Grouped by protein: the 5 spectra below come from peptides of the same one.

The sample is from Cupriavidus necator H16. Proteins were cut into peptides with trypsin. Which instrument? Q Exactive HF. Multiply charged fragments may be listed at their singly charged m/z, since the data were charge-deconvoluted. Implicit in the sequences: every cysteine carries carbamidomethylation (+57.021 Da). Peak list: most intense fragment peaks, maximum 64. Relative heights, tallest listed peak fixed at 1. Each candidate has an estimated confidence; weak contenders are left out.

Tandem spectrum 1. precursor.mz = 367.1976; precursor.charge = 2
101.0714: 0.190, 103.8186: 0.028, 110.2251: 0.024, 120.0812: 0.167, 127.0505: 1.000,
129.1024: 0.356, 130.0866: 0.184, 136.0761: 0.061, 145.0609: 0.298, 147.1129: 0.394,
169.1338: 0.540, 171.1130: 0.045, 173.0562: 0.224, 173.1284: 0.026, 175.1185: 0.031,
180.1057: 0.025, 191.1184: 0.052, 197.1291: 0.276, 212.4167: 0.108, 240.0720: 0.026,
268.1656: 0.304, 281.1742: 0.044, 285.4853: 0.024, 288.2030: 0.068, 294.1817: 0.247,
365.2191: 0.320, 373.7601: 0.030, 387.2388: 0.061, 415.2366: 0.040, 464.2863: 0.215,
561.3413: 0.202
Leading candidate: GDPVAFK (almost certain, 99%)
Peak labels: Imm-F 120.0812 | y1-H2O 129.1024 | y1-NH3 130.0866 | a2 145.0609 | y1 147.1129 | int PV-CO 169.1338 | int VA 171.1130 | b2 173.0562 | int PV 197.1291 | int PVA 268.1656 | y5^2 281.1742 | y2 294.1817 | y3 365.2191 | int PVAF 415.2366 | y4 464.2863 | y5 561.3413

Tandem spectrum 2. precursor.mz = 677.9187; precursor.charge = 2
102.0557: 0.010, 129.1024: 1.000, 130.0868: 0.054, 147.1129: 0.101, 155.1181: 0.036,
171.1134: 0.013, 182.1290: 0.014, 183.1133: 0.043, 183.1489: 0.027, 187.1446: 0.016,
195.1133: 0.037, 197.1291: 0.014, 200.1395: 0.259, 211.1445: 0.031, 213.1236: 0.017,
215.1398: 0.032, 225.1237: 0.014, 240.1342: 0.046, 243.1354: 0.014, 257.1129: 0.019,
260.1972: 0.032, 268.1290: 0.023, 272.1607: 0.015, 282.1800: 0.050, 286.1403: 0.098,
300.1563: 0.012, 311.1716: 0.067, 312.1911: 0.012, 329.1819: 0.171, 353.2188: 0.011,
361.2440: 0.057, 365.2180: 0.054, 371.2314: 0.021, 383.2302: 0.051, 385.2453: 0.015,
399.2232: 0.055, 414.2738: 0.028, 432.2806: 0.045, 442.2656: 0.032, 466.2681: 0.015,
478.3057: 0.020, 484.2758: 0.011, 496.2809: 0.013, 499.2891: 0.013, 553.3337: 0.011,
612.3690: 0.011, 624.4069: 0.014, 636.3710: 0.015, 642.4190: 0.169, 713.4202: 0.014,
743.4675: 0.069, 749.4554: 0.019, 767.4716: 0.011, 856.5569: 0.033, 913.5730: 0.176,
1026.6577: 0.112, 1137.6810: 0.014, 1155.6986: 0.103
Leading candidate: AKELGLTPLATIK (almost certain, 99%)
Peak labels: Imm-E 102.0557 | y1-H2O 129.1024 | y1-NH3 130.0868 | y1 147.1129 | int LG 171.1134 | b2-H2O 182.1290 | b2-NH3 183.1133 | int PL-CO 183.1489 | int LT-CO 187.1446 | int LT-H2O 197.1291 | b2 200.1395 | int PL 211.1445 | int LT 215.1398 | int EL-H2O 225.1237 | int EL 243.1354 | y2 260.1972 | int GLT 272.1607 | int PLA 282.1800 | int ELG 300.1563 | b3-H2O 311.1716 | int LTP 312.1911 | b3 329.1819 | int KEL-H2O 353.2188 | y3 361.2440 | int KEL 371.2314 | int TPLA 383.2302 | int LGLT 385.2453 | y4-H2O 414.2738 | y4 432.2806 | b4 442.2656 | b5 499.2891 | b6 612.3690 | y6-H2O 624.4069 | y6 642.4190 | b7 713.4202 | y7 743.4675 | y8 856.5569 | y9 913.5730 | y10 1026.6577 | y11-H2O 1137.6810 | y11 1155.6986

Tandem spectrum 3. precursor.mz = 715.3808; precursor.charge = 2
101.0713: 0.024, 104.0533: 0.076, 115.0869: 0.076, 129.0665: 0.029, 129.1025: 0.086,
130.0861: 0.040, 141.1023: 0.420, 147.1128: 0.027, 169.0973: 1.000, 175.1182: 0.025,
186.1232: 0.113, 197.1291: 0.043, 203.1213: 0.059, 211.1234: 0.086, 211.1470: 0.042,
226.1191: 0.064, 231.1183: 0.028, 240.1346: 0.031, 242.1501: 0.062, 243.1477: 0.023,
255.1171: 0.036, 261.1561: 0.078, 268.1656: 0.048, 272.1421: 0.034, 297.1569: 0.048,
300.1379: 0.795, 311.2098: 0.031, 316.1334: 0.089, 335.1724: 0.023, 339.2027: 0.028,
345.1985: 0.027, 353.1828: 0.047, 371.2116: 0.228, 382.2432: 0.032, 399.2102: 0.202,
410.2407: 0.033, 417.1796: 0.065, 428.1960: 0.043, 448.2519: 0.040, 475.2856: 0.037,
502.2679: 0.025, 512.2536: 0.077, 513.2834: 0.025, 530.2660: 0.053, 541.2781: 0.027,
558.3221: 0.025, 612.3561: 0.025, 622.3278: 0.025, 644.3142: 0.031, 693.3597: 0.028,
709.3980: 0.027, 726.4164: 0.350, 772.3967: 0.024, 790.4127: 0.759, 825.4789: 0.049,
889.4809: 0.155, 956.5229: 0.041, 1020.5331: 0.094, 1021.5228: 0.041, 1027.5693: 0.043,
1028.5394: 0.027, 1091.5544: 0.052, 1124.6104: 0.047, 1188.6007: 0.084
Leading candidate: AGLPAMVPAM[+15.9949]TINK (almost certain, 99%)
Peak labels: a2 101.0713 | Imm-M 104.0533 | b2 129.0665 | y1-H2O 129.1025 | y1-NH3 130.0861 | y1 147.1128 | b3 242.1501 | y2 261.1561 | int GLP 268.1656 | int PAM 300.1379 | a4 311.2098 | int PAM[+15.9949] 316.1334 | b4 339.2027 | a5 382.2432 | b5 410.2407 | int PAM[+15.9949]T 417.1796 | y4 475.2856 | a6 513.2834 | int PAM[+15.9949]TI 530.2660 | b6 541.2781 | y5-CH4SO 558.3221 | y5 622.3278 | y6 693.3597 | y7-CH4SO 726.4164 | y7-H2O 772.3967 | y7 790.4127 | y8-CH4SO 825.4789 | y8 889.4809 | y9-CH4SO 956.5229 | y9 1020.5331 | y10 1091.5544 | y11-CH4SO 1124.6104 | y11 1188.6007

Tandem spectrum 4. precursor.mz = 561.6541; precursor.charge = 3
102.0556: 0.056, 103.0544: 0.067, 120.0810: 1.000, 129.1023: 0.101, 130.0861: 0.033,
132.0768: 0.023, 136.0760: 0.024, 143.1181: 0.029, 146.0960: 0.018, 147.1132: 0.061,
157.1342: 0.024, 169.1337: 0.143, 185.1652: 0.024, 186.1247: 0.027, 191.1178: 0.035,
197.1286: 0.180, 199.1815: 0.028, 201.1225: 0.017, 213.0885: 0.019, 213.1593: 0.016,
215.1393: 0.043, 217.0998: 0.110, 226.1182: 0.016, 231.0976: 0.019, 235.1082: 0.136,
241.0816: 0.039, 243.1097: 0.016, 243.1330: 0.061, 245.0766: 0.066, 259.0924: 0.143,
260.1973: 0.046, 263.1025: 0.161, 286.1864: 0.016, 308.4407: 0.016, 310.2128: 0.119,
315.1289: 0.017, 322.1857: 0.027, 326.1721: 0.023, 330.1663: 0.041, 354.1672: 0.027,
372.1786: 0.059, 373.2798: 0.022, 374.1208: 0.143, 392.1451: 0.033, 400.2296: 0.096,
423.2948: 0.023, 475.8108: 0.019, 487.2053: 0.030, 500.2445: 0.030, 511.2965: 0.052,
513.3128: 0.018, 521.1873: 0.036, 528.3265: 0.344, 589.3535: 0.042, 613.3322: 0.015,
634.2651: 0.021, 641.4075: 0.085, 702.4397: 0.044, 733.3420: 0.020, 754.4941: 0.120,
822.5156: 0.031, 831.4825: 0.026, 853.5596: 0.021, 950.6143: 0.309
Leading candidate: FDEEIVPVLIPQRK (almost certain, 99%)
Peak labels: Imm-E 102.0556 | Imm-F 120.0810 | y1-H2O 129.1023 | y1-NH3 130.0861 | y1 147.1132 | int VP-CO 169.1337 | int IV-CO 185.1652 | int VP 197.1286 | int IV 213.1593 | int EI-CO 215.1393 | int PQ 226.1182 | int EE-CO 231.0976 | a2 235.1082 | int EE-H2O 241.0816 | int EI 243.1330 | int DE 245.0766 | int EE 259.0924 | b2 263.1025 | y2-NH3 286.1864 | int IVP 310.2128 | int EEI-H2O 354.1672 | int EEI 372.1786 | int DEE 374.1208 | b3 392.1451 | int PVLI 423.2948 | y8^2 475.8108 | int DEEI 487.2053 | y4-NH3 511.2965 | b4 521.1873 | y4 528.3265 | b5 634.2651 | y5 641.4075 | b6 733.3420 | y6 754.4941 | y7 853.5596 | y8 950.6143

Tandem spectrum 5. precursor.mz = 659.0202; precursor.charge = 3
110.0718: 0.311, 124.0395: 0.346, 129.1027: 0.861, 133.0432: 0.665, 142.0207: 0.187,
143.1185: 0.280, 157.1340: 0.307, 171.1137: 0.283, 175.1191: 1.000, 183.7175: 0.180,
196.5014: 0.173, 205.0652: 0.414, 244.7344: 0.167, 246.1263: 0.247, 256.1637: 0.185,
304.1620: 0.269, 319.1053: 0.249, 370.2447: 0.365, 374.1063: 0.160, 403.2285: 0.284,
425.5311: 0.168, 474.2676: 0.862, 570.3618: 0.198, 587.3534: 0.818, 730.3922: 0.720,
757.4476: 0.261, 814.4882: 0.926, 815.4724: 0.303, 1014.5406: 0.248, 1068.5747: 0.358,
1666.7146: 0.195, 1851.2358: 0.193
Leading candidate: KGLASLCIGGGM[+15.9949]GVALAVER (almost certain, 99%)
Peak labels: Imm-C(cam) 133.0432 | int GL-CO 143.1185 | int GL 171.1137 | y1 175.1191 | int GM[+15.9949] 205.0652 | int ALA 256.1637 | y2 304.1620 | int GGGM[+15.9949] 319.1053 | b4 370.2447 | y3 403.2285 | y4 474.2676 | b6 570.3618 | y5 587.3534 | b7 730.3922 | b11 1014.5406 | y12-CH4SO 1068.5747

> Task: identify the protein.
Acetyl-CoA acetyltransferase (phaA, P14611).

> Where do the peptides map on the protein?
AGLPAMVPAMTINK (73-86), FDEEIVPVLIPQRK (195-208), GDPVAFK (209-215), AKELGLTPLATIK (265-277), KGLASLCIGGGMGVALAVER (373-392).

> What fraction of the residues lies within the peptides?
In residues: 68 of 393, or 17%.